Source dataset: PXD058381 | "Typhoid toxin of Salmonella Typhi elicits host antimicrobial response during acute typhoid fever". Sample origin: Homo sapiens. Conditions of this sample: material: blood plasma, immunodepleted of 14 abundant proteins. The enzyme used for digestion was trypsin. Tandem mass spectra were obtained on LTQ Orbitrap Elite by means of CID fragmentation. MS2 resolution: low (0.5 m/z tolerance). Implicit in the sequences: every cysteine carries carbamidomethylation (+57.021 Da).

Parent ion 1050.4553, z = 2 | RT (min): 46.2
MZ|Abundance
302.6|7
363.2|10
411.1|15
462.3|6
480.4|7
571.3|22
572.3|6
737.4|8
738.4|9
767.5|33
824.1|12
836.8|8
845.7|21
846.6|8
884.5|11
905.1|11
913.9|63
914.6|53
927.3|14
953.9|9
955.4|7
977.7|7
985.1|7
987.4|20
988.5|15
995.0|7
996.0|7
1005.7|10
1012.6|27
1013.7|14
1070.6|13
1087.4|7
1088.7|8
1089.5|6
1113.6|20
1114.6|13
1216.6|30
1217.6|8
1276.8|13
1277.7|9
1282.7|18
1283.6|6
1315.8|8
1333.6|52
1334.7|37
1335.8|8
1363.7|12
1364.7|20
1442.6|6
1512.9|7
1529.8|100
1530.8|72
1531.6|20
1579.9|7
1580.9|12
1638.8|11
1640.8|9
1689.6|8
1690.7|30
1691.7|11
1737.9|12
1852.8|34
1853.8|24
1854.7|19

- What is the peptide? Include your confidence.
  LCHCPVGYTGAFCDVDTK (very high)

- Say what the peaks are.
  363.2 y3
462.3 y4
737.4 y6
884.5 y7
955.4 y8
1012.6 y9
1113.6 y10
1276.8 y11
1333.6 y12
1529.8 y14
1689.6 y15
845.7 y15^2
913.9 y16^2
411.1 b3
571.3 b4
767.5 b6
987.4 b8
1088.7 b9
1216.6 b11
1363.7 b12
1638.8 b14
1737.9 b15
1852.8 b16
927.3 b16^2
977.7 b17^2
1315.8 y12-18
1512.9 y14-17
905.1 y16-18^2
985.1 y17-18^2
1070.6 b9-18
572.3 b4+i
988.5 b8+i
1013.7 y9+i
1089.5 b9+i
1114.6 y10+i
1217.6 b11+i
1277.7 y11+i
1334.7 y12+i
1530.8 y14+i
1853.8 b16+i

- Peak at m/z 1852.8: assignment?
  The identity of the m/z 1852.8 peak is b16: the first 16 residues (LCHCPVGYTGAFCDVD), charge 1+.